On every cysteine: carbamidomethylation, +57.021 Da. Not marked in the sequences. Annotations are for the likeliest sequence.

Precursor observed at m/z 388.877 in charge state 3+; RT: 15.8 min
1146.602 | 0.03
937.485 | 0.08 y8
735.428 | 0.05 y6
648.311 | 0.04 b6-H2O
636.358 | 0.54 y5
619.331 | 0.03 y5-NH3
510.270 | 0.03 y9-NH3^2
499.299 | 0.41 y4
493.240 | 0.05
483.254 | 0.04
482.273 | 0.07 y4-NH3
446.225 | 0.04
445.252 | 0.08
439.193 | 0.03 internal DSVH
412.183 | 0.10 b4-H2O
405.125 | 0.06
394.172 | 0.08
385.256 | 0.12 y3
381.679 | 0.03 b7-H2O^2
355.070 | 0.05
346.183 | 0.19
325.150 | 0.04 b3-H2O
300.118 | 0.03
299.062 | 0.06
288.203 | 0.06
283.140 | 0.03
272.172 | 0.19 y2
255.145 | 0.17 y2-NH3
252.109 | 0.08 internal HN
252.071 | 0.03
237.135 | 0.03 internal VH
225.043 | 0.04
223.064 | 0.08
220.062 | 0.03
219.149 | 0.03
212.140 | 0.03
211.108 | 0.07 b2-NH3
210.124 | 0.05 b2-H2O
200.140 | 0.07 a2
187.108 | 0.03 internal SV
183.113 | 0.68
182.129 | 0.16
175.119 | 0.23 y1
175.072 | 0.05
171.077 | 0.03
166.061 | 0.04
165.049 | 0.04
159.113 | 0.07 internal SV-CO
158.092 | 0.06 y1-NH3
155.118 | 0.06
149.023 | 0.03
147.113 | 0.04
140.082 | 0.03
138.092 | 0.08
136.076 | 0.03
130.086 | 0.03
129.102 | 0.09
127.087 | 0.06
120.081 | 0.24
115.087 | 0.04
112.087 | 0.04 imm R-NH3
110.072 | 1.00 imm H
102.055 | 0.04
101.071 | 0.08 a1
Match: QVDSVHNLPR [99%]
PTMs: none
Elemental formula: C49H81N17O16
Monoisotopic mass: 1163.6047 Da
Explained intensity: 58%
Cleavages seen: 7 of 9
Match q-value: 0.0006
Source protein: Thrombospondin-4 (THBS4, F7E0P3)
Residues: 149-158
Order not fixed by the main ion series: Q1-V2, D3-S4

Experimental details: In terms of species, the sample is from Equus caballus. Sample details: material: superficial digital flexor tendon interfascicular matrix; time: 1-2 years. Digestion enzyme: trypsin. The spectra were recorded on Q Exactive.